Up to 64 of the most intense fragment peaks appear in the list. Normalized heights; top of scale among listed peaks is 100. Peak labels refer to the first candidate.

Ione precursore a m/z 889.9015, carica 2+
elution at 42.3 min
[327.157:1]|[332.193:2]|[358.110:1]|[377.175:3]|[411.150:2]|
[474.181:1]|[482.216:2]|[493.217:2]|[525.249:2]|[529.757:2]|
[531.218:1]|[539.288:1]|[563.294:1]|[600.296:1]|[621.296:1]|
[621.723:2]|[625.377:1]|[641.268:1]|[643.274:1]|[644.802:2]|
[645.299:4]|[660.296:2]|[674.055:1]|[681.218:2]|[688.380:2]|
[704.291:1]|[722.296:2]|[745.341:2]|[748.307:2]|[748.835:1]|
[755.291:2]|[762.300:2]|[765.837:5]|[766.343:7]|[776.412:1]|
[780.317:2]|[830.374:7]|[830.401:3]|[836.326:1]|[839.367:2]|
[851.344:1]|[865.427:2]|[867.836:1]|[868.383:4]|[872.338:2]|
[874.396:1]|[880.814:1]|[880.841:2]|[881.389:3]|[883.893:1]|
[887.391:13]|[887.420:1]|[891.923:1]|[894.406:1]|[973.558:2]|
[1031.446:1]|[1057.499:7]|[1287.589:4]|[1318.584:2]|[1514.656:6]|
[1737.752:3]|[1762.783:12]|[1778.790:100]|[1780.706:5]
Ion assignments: 1778.79 prec, 887.39 y7, 1057.50 y9, 830.37 y6, 766.34 y13++ isotope, 765.84 y13++, 1287.59 y11, 881.39 prec-NH3++, 377.18 b3, 839.37 y14++, 722.30 b6, 762.30 b7-NH3, 482.22 y3, 874.40 b8-H2O, 704.29 b6-H2O, 474.18 QDTE internal
Peptide call: TFQDTEGLGPHNFC(cam)R [high]
Mods: carbamidomethylation on C14
Intensity explained: 62%
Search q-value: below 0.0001
Measured neutral mass: 1777.788 Da
Order not fixed by the main ion series: T5-E6, G7-L8, P10-N12, F13-R15

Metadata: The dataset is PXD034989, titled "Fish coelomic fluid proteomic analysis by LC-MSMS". For digestion, trypsin was used. Analysis was carried out on timsTOF Pro.